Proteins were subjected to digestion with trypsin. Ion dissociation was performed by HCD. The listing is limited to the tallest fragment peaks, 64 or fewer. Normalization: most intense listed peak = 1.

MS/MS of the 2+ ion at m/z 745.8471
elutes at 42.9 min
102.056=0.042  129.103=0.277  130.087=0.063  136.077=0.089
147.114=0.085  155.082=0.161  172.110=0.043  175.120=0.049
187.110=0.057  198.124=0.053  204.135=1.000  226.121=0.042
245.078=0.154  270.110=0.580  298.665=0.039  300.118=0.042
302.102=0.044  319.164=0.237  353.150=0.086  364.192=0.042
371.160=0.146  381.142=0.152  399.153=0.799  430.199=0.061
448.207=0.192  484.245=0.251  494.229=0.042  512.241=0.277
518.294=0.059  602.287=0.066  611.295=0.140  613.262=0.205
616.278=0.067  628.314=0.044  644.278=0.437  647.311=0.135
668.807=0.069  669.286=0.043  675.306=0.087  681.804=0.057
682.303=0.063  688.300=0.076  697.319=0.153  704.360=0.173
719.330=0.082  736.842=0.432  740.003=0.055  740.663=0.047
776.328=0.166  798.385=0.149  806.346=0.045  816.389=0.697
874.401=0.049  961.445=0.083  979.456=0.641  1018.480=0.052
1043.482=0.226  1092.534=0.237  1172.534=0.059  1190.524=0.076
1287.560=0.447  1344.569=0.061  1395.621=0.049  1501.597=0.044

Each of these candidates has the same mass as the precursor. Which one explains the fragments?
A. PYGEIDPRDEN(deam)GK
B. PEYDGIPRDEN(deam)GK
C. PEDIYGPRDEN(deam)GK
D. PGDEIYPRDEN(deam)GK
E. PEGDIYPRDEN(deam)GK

Option D, PGDEIYPRDEN(deam)GK.

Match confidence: 99%
Marked peaks:
mz,ion
102.06,E immonium
129.10,y1-18
130.09,y1-17
136.08,Y immonium
147.11,y1
155.08,b2
187.11,y2-17
204.14,y2
245.08,internal-DE
270.11,b3
302.10,internal-GDE
319.16,y3
371.16,a4
381.14,b4-18
399.15,b4
430.20,y4-18
448.21,y4
484.25,a5
494.23,b5-18
512.24,b5
602.29,y10-18^2+
611.30,y10^2+
613.26,internal-PRDEN(deam)
644.28,b11^2+
647.31,a6
668.81,y11^2+
675.31,b6
697.32,y12^2+
719.33,y6
736.84,precursor-18^2+
798.39,y7-18
816.39,y7
961.45,y8-18
979.46,y8
1043.48,b9
1092.53,y9
1172.53,b10
1287.56,b11
1344.57,b12